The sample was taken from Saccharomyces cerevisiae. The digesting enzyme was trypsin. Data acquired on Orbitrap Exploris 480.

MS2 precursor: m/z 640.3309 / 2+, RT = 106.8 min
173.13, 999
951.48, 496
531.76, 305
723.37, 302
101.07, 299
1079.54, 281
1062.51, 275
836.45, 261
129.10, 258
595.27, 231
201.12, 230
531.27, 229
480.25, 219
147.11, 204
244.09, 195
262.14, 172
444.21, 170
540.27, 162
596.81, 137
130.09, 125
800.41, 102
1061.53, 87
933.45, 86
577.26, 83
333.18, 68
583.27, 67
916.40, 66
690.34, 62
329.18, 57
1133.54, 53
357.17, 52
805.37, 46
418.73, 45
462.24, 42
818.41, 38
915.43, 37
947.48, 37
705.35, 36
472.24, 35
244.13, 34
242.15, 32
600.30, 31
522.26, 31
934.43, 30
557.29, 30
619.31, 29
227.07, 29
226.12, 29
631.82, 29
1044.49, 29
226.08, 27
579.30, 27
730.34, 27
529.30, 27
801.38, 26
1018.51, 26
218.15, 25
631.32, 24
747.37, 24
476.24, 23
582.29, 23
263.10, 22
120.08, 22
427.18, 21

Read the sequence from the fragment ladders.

Precursor at m/z 640.3309 and 2+, hence neutral mass 1278.647 Da.

y series, C-terminal end first, starting from the mass of water plus a proton (19.018):
y1 147.11: +128.09 = K
y2 262.14: +115.03 = D
y3 333.18: +71.04 = A
y4 480.25: +147.07 = F
y5 595.27: +115.02 = D
y6 723.37: +128.10 = K
y7 836.45: +113.08 = L/I
y8 951.48: +115.03 = D
y9 1079.54: +128.06 = Q
Step from the last y ion to MH+: 200.11 = a gap (could be L/I + S, or T + V, in either order)

Start at 1.007 (a proton) and follow the b series from the N-terminus:
b2 201.12: +200.11 = a gap (could be L/I + S, or T + V, in either order)
b3 329.18: +128.06 = Q
b4 444.21: +115.03 = D
b5 557.29: +113.08 = L/I
b7 800.41: +243.12 = a gap (could be D + K, or G + W, or R + S, in either order)
b8 947.48: +147.07 = F
b9 1018.51: +71.03 = A
b10 1133.54: +115.03 = D
Step from the final b ion to the whole peptide (MH+ - H2O): 128.10 = K

That gives <200.11>QDLKDFADK; these steps do not settle the rest. L is written for L/I.

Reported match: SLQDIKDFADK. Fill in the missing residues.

200.11 = SL (calculated 200.116)
Its calculated mass is 1278.646 Da, and the precursor gives 1278.647.

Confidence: 99%
Ion assignments:
mz,ion
101.07,immonium Q
120.08,immonium F
129.10,y1-H2O
130.09,y1-NH3
147.11,y1
173.13,a2
201.12,b2
242.15,int. LQ
244.09,int. QD
244.13,y2-H2O
262.14,y2
263.10,int. DF
329.18,b3
333.18,y3
418.73,y7++
427.18,b4-NH3
444.21,b4
462.24,y4-H2O
472.24,int. DIKD
476.24,y8++
480.25,y4
529.30,a5
531.27,y9-H2O++
531.76,y9-NH3++
540.27,y9++
557.29,b5
577.26,y5-H2O
595.27,y5
596.81,y10++
631.32,prec-H2O++
631.82,prec-NH3++
705.35,y6-H2O
723.37,y6
800.41,b7
836.45,y7
947.48,b8
951.48,y8
1018.51,b9
1061.53,y9-H2O
1062.51,y9-NH3
1079.54,y9
1133.54,b10